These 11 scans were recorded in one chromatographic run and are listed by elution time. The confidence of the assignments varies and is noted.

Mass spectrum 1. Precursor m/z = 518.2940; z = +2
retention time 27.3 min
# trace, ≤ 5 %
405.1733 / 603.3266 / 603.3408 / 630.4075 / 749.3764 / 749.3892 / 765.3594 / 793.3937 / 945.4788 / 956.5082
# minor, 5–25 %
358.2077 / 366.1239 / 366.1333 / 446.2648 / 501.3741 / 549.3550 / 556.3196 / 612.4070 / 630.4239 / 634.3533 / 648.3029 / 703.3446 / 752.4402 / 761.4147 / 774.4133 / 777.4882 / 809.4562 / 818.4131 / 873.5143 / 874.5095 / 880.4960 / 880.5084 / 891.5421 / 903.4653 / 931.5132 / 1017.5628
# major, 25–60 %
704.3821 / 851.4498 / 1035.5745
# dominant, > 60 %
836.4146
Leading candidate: SGNFELLKK (near certain)
Formula: C47H78N12O14
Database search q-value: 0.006
Labelled peaks:
777.4882 → y6
501.3741 → y4
630.4239 → y5
874.5095 → y7-NH3
891.5421 → y7
612.4070 → y5-H2O
446.2648 → y7(2+)
931.5132 → y8-NH3
873.5143 → y7-H2O
648.3029 → b6

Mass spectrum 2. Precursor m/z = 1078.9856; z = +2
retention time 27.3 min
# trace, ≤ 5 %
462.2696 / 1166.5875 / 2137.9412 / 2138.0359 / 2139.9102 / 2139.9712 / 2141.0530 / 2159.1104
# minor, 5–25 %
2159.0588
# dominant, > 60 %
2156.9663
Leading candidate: SDESVETENPNSDYKPAFK (toss-up)
Labelled peaks:
2156.9663 → prec
462.2696 → y4
1166.5875 → y10

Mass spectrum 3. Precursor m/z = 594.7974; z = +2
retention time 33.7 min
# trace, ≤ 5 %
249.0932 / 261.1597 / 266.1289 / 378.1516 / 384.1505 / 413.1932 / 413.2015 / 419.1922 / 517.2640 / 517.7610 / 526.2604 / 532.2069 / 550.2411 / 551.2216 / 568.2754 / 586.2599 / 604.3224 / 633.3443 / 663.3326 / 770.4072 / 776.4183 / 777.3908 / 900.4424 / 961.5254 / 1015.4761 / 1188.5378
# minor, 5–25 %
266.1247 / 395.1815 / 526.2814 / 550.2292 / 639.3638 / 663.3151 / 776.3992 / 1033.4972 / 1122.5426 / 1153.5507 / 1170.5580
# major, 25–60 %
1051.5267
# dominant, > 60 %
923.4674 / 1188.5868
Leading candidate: HQFLLMEDR (near certain)
Formula: C52H81N15O15S
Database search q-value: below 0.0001
Labelled peaks:
1188.5868 → prec
923.4674 → y7
1051.5267 → y8
663.3151 → y5
776.3992 → y6
550.2292 → y4
639.3638 → b5
526.2814 → b4
395.1815 → b3-H2O
266.1247 → b2
517.7610 → y8-NH3(2+)
770.4072 → b6
413.1932 → b3
261.1597 → int FL
517.2640 → y8-H2O(2+)
419.1922 → y3
526.2604 → y8(2+)

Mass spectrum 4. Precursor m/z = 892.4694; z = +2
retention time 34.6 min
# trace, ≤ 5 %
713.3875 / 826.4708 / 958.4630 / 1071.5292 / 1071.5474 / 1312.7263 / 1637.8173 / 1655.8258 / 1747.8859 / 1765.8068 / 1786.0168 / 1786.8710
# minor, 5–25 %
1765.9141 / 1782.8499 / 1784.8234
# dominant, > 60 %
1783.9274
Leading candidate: ENLDKLISYDKGNFK (very likely)
Formula: C80H126N20O26
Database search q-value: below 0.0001
Labelled peaks:
1783.9274 → prec
958.4630 → y8
1071.5474 → y9
826.4708 → b7
1312.7263 → y11
713.3875 → b6
1637.8173 → b14

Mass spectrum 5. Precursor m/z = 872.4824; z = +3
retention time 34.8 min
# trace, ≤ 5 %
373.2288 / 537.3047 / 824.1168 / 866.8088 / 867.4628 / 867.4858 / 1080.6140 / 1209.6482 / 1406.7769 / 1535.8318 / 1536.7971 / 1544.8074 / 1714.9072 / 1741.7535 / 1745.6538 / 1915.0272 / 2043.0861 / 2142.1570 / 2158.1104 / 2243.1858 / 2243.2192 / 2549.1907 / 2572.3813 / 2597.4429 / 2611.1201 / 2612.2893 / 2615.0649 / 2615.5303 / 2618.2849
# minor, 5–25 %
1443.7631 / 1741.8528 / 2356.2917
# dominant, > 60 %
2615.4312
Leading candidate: MKITVQSIGLTPHEPLESHIEKK (very likely)
Formula: C116H195N31O35S
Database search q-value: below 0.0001
Labelled peaks:
2615.4312 → prec
2356.2917 → y21
1443.7631 → y12
2043.0861 → y18
2243.2192 → y20
1535.8318 → b14
1915.0272 → y17
1544.8074 → y13
866.8088 → prec-NH3(3+)
1080.6140 → y9
1714.9072 → y15
373.2288 → b3
2142.1570 → y19
1209.6482 → y10
1406.7769 → b13

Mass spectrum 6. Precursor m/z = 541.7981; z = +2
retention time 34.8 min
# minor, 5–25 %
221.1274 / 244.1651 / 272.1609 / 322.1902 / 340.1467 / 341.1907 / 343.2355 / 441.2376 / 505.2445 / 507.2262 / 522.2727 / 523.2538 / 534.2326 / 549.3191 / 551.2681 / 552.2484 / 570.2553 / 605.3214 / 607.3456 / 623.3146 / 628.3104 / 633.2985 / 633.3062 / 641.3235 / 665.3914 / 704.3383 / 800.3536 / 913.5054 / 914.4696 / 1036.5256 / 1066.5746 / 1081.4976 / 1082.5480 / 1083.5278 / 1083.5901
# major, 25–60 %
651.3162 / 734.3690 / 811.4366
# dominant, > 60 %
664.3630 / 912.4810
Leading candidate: AVTFGYTVPK (near certain)
Formula: C52H79N11O14
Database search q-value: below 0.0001
Labelled peaks:
912.4810 → y8
664.3630 → y6
811.4366 → y7
607.3456 → y5
244.1651 → y2
272.1609 → b3
343.2355 → y3

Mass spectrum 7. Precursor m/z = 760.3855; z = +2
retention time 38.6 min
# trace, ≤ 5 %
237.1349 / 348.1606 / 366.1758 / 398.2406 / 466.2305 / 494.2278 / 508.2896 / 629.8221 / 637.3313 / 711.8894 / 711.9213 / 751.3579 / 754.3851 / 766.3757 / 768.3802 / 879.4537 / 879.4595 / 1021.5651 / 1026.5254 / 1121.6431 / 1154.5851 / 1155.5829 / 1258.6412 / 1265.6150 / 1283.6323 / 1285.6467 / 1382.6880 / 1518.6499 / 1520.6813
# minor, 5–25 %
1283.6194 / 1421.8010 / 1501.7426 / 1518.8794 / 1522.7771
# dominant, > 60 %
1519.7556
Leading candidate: HVEQFIEEGYLR (toss-up); HVEQFLEEGYLR (toss-up)
I/L variants: identical fragment masses.
Labelled peaks (first sequence):
1519.7556 → prec
1283.6323 → y10
637.3313 → y5
766.3757 → y6
1382.6880 → y11
879.4595 → y7
1026.5254 → y8
508.2896 → y4
237.1349 → b2
366.1758 → b3
1155.5829 → y9 isotope
1265.6150 → y10-H2O
754.3851 → b6
1154.5851 → y9

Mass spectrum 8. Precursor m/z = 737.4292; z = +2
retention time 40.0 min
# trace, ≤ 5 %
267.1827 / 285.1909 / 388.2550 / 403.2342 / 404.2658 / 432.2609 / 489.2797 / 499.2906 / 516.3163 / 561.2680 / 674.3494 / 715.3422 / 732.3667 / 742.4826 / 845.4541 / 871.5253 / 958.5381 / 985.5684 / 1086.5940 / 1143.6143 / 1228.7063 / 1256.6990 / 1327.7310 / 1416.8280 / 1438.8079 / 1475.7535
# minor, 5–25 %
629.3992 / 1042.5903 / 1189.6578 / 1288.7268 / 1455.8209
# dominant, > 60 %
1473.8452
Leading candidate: GKVFGNELLQGIAK (near certain)
Formula: C67H112N18O19
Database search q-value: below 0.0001
Labelled peaks:
1473.8452 → prec
1189.6578 → y11
1042.5903 → y10
1288.7268 → y12
629.3992 → y6
985.5684 → y9
388.2550 → y4
1143.6143 → b11
432.2609 → b4
516.3163 → y5
742.4826 → y7
285.1909 → b3
871.5253 → y8
1416.8280 → y13
267.1827 → b3-H2O
1256.6990 → b12
958.5381 → b9
1086.5940 → b10
732.3667 → b7
404.2658 → a4
715.3422 → b7-NH3
845.4541 → b8
499.2906 → y5-NH3
1228.7063 → a12
489.2797 → b5
1327.7310 → b13

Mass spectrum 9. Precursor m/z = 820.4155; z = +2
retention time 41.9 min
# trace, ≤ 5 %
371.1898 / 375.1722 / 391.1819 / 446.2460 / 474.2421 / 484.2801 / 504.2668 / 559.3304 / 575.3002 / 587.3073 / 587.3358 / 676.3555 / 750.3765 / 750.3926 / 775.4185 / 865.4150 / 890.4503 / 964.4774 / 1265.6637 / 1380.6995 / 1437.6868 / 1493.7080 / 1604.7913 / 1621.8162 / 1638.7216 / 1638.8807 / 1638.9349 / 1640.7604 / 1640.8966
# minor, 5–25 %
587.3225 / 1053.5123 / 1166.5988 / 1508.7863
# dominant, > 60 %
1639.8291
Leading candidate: MKDVLYDVTALEDK (near certain)
Formula: C72H118N16O25S
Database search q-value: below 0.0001
Labelled peaks:
1639.8291 → prec
1053.5123 → y9
587.3225 → b5
1166.5988 → y10
1508.7863 → y13
1380.6995 → y12
890.4503 → y8
474.2421 → b4
750.3926 → b6
676.3555 → y6
1265.6637 → y11
391.1819 → y3
865.4150 → b7
504.2668 → y4
375.1722 → b3
575.3002 → y5
559.3304 → a5
775.4185 → y7
446.2460 → a4
964.4774 → b8
1493.7080 → b13

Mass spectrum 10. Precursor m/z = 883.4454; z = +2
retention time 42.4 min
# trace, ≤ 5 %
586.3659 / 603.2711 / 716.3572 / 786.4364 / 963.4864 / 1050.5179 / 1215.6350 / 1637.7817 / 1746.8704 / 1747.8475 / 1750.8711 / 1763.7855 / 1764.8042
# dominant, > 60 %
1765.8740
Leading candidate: KNSSADLSFDDLINAR (very likely)
Formula: C74H120N22O28
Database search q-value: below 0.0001
Labelled peaks:
1765.8740 → prec
1050.5179 → y9
603.2711 → b6
963.4864 → y8
716.3572 → b7
1637.7817 → y15
586.3659 → y5

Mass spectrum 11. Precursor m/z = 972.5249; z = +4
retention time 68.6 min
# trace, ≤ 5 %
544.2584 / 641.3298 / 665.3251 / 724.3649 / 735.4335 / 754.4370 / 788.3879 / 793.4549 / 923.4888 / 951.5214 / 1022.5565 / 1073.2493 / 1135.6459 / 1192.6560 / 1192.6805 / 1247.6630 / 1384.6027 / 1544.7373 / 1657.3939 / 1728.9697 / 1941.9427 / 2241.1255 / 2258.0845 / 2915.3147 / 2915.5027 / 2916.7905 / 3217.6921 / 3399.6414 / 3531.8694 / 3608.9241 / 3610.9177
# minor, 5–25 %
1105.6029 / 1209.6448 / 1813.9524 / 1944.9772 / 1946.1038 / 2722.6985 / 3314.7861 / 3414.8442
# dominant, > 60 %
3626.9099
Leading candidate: FLPDTPPHLEEAVEIDLNKPMPEILAELSKYPIK (toss-up)
Labelled peaks:
3626.9099 → y32
1813.9524 → y32(2+)
3414.8442 → y30
1209.6448 → y32(3+)
735.4335 → y6
3608.9241 → y32-H2O
1728.9697 → y15
1657.3939 → y29(2+)
1247.6630 → b33(3+)
665.3251 → b12-H2O(2+)
788.3879 → b14(2+)

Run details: The sample material stems from Chryseobacterium nematophagum. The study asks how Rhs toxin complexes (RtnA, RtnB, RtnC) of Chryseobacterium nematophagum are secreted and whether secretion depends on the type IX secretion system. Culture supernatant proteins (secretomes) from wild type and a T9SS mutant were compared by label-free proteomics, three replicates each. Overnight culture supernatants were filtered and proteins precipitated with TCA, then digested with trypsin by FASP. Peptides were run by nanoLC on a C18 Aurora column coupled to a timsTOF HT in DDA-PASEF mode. The sample: material: culture supernatant (secreted proteins); time: overnight culture; extract: TCA precipitation. Enzymatic digestion was performed using trypsin. These spectra were measured on timsTOF HT.